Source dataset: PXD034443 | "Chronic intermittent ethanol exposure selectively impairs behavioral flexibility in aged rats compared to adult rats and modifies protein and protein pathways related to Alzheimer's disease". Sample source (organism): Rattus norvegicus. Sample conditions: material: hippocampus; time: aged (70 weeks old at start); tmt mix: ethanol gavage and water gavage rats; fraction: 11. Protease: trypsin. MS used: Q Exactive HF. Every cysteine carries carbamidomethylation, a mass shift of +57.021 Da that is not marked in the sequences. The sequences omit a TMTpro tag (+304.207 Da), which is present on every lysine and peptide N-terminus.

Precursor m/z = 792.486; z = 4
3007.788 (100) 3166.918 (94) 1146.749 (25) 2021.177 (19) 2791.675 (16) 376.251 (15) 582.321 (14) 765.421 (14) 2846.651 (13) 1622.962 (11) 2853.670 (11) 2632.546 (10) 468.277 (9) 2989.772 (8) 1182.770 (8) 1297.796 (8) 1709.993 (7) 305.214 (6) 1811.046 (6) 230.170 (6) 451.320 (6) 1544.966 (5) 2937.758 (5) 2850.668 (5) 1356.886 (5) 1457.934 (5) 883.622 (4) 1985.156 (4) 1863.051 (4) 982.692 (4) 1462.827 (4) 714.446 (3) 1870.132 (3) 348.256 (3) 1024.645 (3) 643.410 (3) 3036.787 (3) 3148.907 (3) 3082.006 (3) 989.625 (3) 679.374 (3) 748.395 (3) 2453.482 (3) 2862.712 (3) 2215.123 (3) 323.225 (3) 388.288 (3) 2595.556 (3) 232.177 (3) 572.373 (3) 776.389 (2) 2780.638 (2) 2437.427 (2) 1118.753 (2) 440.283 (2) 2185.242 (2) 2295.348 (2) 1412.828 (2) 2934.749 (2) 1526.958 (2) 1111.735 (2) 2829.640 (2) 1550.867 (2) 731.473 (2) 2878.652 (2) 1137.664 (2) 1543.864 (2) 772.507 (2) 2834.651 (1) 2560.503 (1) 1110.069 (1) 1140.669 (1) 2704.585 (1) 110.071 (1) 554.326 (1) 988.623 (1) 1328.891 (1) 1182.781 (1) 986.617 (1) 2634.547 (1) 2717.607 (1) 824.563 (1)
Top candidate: APVAAKPLTSPLDDAEVKK
Confidence: confident, 99%
PTMs: only the fixed ones | Chemical formula: C119[13C]28H248N26[15N]8O40 | Share of listed intensity explained: 50% | Backbone bonds with an ion: 15 of 18 | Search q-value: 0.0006 | Source protein: Vesicle-associated membrane protein-associated protein B (Vapb, Q9Z269) | Position in protein: 150-168 | Organism: Rattus norvegicus | Specificity: one end was not made by the enzyme | Residues the ladder does not order: P2-V3, P7-L8, P11-L12
Fragment ions:
451.320 → y1
883.622 → y2
982.692 → y3
1111.735 → y4
1182.770 → y5
1297.796 → y6
1412.828 → y7
1622.962 → y9
1709.993 → y10
1811.046 → y11
2021.177 → y13
2453.482 → y14
2595.556 → y16
2791.675 → y18
376.251 → b1
572.373 → b3
643.410 → b4
714.446 → b5
1146.749 → b6
1356.886 → b8
1457.934 → b9
1544.966 → b10
1870.132 → b13
1985.156 → b14
2185.242 → b16
1526.958 → b10-H2O
348.256 → a1
1118.753 → a6
1328.891 → a8
3166.918 → precursor
305.214 → cleaved tag